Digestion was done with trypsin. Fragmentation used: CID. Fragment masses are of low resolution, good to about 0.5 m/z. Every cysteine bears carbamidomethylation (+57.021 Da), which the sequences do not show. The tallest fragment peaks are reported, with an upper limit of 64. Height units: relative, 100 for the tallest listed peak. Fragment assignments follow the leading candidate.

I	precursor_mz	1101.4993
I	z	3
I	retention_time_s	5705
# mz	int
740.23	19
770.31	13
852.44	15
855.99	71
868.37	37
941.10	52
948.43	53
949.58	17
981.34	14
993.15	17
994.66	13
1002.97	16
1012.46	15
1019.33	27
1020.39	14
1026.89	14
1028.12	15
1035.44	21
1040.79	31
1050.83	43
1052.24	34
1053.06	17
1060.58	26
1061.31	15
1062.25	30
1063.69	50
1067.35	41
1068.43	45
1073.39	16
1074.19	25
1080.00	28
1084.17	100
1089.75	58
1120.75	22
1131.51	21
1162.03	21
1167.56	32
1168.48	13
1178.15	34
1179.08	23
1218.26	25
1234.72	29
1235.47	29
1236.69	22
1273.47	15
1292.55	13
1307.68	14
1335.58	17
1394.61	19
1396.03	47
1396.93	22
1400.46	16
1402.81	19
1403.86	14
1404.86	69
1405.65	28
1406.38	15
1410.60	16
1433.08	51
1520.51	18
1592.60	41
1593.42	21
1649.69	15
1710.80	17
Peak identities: 855.99: y(14)^2+ | 1404.86: y(25)^2+ | 948.43: b(8) | 941.10: y(16)^2+ | 1433.08: b(26)^2+ | 1068.43: b(20)^2+ | 1592.60: b(15) | 868.37: y(6) | 1178.15: y(21)^2+ | 1052.24: y(8) | 1167.56: y(9) | 1062.25: b(9) | 1234.72: y(22)^2+ | 1218.26: b(23)^2+ | 1035.44: y(8)-NH3 or y(18)^2+ | 1593.42: b(15) iso1 | 740.23: y(5) | 1394.61: a(13) | 1053.06: y(8) iso1 | 949.58: b(8) iso1 | 1335.58: b(12) | 1710.80: y(14) | 1002.97: b(19)-H2O^2+ | 1649.69: b(16) | 981.34: y(7) | 1292.55: y(23)^2+ | 1168.48: y(9) iso1
Leading candidate: MSFEPQDLNGDTSGLGPFELDALQDWEYK, high
Modified residues: none
Chemical formula: C147H212N34O51S
Monoisotopic mass: 3301.4761 Da
Backbone bonds with an ion: 15 of 28
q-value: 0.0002